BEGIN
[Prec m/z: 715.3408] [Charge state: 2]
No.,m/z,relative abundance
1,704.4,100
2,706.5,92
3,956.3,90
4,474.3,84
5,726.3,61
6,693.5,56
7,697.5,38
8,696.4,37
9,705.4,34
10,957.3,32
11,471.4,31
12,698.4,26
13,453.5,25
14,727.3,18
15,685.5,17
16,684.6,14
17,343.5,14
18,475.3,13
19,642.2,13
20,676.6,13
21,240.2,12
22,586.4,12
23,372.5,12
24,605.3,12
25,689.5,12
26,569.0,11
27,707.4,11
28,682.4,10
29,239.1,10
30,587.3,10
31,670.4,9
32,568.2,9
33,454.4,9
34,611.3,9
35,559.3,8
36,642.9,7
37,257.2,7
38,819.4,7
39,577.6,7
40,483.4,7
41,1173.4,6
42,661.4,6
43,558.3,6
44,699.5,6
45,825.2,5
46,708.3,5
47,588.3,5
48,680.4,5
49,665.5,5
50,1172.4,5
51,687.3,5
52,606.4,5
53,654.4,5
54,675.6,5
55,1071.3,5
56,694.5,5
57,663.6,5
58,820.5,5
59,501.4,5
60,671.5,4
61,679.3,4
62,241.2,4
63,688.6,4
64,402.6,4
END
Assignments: 605.3 = y6, 704.4 = y7 +V, 819.4 = y8 +D, 956.3 = y9 +H, 1071.3 = y10 +D, 1172.4 = y11 +T, 474.3 = b4, 611.3 = b5 +H, 726.3 = b6 +D, 825.2 = b7 +V, 687.3 = y7-NH3, 240.2 = b2-H2O, 706.5 = parent-H2O++, 475.3 = b4 isotope, 606.4 = y6 isotope, 705.4 = y7 isotope, 727.3 = b6 isotope, 820.5 = y8 isotope, 957.3 = y9 isotope
Proposed peptides:
* TRTDHDVGGTNTR (secure)
Formula: C55H92N22O23 | Theoretical neutral mass: 1428.6706 Da | Backbone bonds with an ion: 6 of 12 | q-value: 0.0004 | Protein match: Uncharacterized protein (BEMITA_LOCUS14141, A0A9P0AP23) | Species: Bemisia tabaci | Precursor neutral mass: 1428.667 Da | Stretches of unproven order: T1-R2, G8-R13

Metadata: Origin (species): Bemisia tabaci. Enzymatic digestion was performed using trypsin. Note that the instrument was LTQ Orbitrap Velos. The fragment scans are low resolution (about ±0.5 m/z).